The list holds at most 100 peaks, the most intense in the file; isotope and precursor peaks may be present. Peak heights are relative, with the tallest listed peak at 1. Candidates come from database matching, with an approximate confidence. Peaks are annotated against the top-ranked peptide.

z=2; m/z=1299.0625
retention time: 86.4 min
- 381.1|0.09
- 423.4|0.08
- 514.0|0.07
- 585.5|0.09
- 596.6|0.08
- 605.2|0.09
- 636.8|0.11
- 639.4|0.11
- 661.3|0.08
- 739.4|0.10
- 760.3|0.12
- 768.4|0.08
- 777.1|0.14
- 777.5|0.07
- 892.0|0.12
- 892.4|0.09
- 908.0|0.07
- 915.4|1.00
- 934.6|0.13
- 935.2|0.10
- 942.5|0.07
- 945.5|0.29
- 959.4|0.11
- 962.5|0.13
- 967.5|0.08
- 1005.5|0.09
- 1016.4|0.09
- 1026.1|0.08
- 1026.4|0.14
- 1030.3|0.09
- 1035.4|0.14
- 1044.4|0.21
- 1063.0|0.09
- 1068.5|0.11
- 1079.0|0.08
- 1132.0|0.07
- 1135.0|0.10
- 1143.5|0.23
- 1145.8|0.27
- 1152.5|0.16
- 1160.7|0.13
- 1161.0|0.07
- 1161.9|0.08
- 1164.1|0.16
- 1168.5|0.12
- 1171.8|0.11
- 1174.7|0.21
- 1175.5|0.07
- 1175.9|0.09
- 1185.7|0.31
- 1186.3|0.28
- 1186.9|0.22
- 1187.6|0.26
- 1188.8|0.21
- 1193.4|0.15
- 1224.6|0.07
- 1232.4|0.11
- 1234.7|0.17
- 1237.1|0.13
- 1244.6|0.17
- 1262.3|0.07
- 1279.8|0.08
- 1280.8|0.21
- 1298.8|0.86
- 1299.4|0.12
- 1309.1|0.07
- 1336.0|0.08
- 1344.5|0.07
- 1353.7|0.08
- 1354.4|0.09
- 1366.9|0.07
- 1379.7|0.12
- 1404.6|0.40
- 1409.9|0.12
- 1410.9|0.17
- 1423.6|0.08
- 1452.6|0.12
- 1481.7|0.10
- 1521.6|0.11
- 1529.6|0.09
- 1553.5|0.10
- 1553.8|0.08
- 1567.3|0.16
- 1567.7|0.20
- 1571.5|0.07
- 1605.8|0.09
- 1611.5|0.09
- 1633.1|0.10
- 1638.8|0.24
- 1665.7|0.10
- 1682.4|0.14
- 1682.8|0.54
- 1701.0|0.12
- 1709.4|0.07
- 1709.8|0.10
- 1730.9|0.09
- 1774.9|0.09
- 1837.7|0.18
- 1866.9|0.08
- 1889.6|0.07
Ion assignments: 915.4 y11; 1044.4 y12 +E; 1244.6 y14 +VT; 1404.6 y15 +C[+57.0215]; 1567.7 y16 +Y; 1638.8 y17 +A; 1709.8 y18 +A; 1837.7 y19 +Q; 760.3 b6; 959.4 b8 +QA; 1030.3 b9 +A; 1193.4 b10 +Y; 1353.7 b11 +C[+57.0215]; 1452.6 b12 +V; 1553.5 b13 +T; 1682.8 b14 +E; 1026.4 y12-18; 1224.6 y24-18^2+; 942.5 b8-17; 1665.7 b14-17; 1889.6 b17-18
Peptide call: MC[+57.0215]EEPLQAAYC[+57.0215]VTEPGAGSDVGGAK
Estimated probability: 90%
Mods: carbamidomethylation on C2 and carbamidomethylation on C11
Formula: C107H169N29O40S3
Backbone bonds with an ion: 9 of 24
Source protein: Medium-chain specific acyl-CoA dehydrogenase, mitochondrial (AB1Y20_004922, A0AB34J0A0)
Location: 153-177
Protein's organism: Prymnesium parvum
Observed mass: 2596.110 Da
Residues the ladder does not order: M1-L6, P15-K25

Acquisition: Source species: Prymnesium parvum. Conditions of this sample: strain: 12B1; material: lyophilized cell pellet; extract: tryptic peptides (urea/SDS lysate). Proteolysis: trypsin. The measurements used Orbitrap Fusion as the mass spectrometer and CID for fragmentation. The fragment scans are low resolution (about ±0.5 m/z).